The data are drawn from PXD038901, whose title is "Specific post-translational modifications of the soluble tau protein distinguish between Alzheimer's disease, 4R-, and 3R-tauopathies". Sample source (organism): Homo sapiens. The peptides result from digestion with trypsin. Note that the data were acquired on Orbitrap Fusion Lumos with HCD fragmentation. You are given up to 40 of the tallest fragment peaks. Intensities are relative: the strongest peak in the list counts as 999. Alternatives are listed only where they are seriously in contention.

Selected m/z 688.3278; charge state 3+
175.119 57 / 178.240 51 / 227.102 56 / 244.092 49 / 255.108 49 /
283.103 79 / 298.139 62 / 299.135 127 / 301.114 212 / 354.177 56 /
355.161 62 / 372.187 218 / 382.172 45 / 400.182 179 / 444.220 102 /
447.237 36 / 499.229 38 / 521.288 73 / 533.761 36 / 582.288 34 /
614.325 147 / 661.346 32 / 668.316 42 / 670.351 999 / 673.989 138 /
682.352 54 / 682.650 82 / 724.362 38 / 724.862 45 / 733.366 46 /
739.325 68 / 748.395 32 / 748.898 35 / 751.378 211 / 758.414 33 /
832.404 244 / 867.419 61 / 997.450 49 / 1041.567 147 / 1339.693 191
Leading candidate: [+43.0058]-HRTEALMDAQKEDFNSK
Reliability: less likely, 30%
Labelled peaks: 739.325 (y6), 867.419 (y7), 533.761 (y9++), 751.378 (b6), 997.450 (b8), 499.229 (b8++), 733.366 (b6-H2O), 682.650 (p-NH3+++)